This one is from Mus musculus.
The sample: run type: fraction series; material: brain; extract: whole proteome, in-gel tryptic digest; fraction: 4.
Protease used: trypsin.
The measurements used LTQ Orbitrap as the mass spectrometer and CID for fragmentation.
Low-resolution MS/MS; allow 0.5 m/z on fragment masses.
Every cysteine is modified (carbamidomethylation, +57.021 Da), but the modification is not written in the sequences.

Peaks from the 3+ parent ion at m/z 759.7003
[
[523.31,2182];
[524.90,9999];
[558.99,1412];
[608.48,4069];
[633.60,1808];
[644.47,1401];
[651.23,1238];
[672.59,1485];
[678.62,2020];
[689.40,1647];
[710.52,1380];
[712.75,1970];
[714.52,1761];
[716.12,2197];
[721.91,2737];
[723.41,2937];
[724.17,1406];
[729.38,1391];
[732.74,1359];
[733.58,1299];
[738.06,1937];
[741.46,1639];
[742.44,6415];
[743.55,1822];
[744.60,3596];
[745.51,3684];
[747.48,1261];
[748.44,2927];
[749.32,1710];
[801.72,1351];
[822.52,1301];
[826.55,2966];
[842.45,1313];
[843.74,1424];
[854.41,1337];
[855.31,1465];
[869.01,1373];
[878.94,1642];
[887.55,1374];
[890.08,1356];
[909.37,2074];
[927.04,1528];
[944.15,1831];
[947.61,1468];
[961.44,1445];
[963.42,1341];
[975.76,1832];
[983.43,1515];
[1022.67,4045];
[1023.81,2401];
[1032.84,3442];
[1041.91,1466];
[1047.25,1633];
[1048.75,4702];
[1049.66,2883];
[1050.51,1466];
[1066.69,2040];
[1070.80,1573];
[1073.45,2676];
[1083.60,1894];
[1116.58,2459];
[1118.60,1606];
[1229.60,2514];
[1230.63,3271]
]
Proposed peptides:
1. YTEEPFSFDLPETLFNISK, probability 90%
Mods: none
Chemical formula: C107H153N21O34
Calculated monoisotopic mass: 2276.0889 Da
Share of listed intensity explained: 28%
Backbone bonds with an ion: 7 of 18
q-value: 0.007
Source protein: Intraflagellar transport protein 122 homolog (Ift122, Q6NWV3)
Residues: 902-920
Protein's organism: Mus musculus
Order taken from the database: Y1-E4, P5-S7, F8-D9, P11-E12, T13-L14, F15-I17, S18-K19
Assigned peaks:
[
[523.31,2182] [b4];
[524.90,9999] [y9^2+];
[558.99,1412] [b9^2+];
[608.48,4069] [y5];
[633.60,1808] [?];
[644.47,1401] [?];
[651.23,1238] [?];
[672.59,1485] [?];
[678.62,2020] [?];
[689.40,1647] [?];
[710.52,1380] [?];
[712.75,1970] [y12^2+];
[714.52,1761] [?];
[716.12,2197] [?];
[721.91,2737] [?];
[723.41,2937] [?];
[724.17,1406] [?];
[729.38,1391] [?];
[732.74,1359] [?];
[733.58,1299] [?];
[738.06,1937] [?];
[741.46,1639] [?];
[742.44,6415] [?];
[743.55,1822] [?];
[744.60,3596] [?];
[745.51,3684] [?];
[747.48,1261] [?];
[748.44,2927] [?];
[749.32,1710] [?];
[801.72,1351] [?];
[822.52,1301] [y7];
[826.55,2966] [?];
[842.45,1313] [?];
[843.74,1424] [?];
[854.41,1337] [b7];
[855.31,1465] [?];
[869.01,1373] [?];
[878.94,1642] [?];
[887.55,1374] [?];
[890.08,1356] [?];
[909.37,2074] [?];
[927.04,1528] [?];
[944.15,1831] [?];
[947.61,1468] [?];
[961.44,1445] [?];
[963.42,1341] [?];
[975.76,1832] [?];
[983.43,1515] [?];
[1022.67,4045] [b17^2+];
[1023.81,2401] [?];
[1032.84,3442] [?];
[1041.91,1466] [?];
[1047.25,1633] [?];
[1048.75,4702] [y9];
[1049.66,2883] [y9 isotope];
[1050.51,1466] [?];
[1066.69,2040] [?];
[1070.80,1573] [?];
[1073.45,2676] [?];
[1083.60,1894] [?];
[1116.58,2459] [b9];
[1118.60,1606] [?];
[1229.60,2514] [b10];
[1230.63,3271] [?]
]